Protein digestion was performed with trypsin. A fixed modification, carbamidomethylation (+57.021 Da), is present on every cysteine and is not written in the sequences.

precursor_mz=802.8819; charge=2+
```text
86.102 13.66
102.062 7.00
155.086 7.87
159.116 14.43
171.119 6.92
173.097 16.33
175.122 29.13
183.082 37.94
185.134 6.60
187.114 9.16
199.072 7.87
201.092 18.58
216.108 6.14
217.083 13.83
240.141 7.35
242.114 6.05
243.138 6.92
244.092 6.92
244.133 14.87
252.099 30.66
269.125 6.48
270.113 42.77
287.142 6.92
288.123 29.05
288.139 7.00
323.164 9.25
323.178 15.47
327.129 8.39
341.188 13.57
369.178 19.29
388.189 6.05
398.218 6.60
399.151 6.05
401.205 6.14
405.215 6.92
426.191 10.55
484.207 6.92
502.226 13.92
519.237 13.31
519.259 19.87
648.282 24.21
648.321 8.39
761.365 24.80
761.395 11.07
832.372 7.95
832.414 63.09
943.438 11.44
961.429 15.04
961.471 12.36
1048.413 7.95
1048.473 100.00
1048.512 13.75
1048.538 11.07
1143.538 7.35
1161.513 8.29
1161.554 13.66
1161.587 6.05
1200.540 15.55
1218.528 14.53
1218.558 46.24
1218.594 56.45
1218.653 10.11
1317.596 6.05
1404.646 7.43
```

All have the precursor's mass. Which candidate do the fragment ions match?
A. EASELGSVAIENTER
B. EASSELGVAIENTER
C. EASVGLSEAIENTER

C (EASVGLSEAIENTER). Matched b and y ions by option: 10 for A, 10 for B and 14 for C.

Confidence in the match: 99%
Labelled peaks: 1048.473 (y9), 832.414 (y7), 1218.594 (y11), 270.113 (b3-H2O), 183.082 (b2-H2O), 175.122 (y1), 288.123 (b3), 761.365 (y6), 648.282 (y5), 519.259 (y4), 369.178 (b4-H2O), 201.092 (b2), 173.097 (a2), 1200.540 (b12), 244.133 (internal SVG), 502.226 (y4-NH3), 217.083 (internal SE), 961.471 (y8), 943.438 (y8-H2O), 426.191 (b5-H2O), 199.072 (internal SE-H2O), 1404.646 (y13), 1143.538 (y10-H2O), 405.215 (y3), 243.138 (internal IE), 244.092 (internal EN), 287.142 (y2-NH3), 401.205 (internal LSEA), 388.189 (y3-NH3), 1161.587 (y10)